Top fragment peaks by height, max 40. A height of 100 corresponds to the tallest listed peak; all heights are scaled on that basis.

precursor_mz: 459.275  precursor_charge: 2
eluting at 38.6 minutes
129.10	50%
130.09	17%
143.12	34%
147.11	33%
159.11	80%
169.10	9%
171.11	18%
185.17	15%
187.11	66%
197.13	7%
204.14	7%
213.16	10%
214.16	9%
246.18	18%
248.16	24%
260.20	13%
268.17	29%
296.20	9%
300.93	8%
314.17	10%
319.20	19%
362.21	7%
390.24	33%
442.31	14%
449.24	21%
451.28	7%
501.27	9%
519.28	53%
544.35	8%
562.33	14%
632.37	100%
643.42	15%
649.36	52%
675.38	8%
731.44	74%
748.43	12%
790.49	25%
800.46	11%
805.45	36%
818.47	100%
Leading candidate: VSVLEAATK
Estimated confidence: 99%
Next best: -
Mods: none; Formula: C40H72N10O14; Monoisotopic mass: 916.5229 Da; Explained intensity: 68%; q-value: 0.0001; Species: Leuconostoc gelidum; Order not shown by the fragments: none
Assigned peaks:
129.10: y1-H2O
130.09: y1-NH3
147.11: y1
159.11: a2
169.10: b2-H2O
185.17: internal VL-CO
187.11: b2
213.16: internal VL
248.16: y2
268.17: b3-H2O
314.17: internal LEA
319.20: y3
390.24: y4
501.27: y5-H2O
519.28: y5
632.37: y6
731.44: y7
800.46: y8-H2O
818.47: y8
Likely also present: LGVSLSGTGK (2+), giving b2 171.11, y2 204.14, y4 362.21, y5 449.24, y6 562.33, y7 649.36, y8 748.43, y9 805.45

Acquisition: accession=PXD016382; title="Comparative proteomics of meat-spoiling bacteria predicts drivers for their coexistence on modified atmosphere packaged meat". Sample details: material: bacterial cells; medium: meat simulation medium; time: exponential growth phase. The digestion used trypsin. Measured on Q Exactive HF-X (HCD).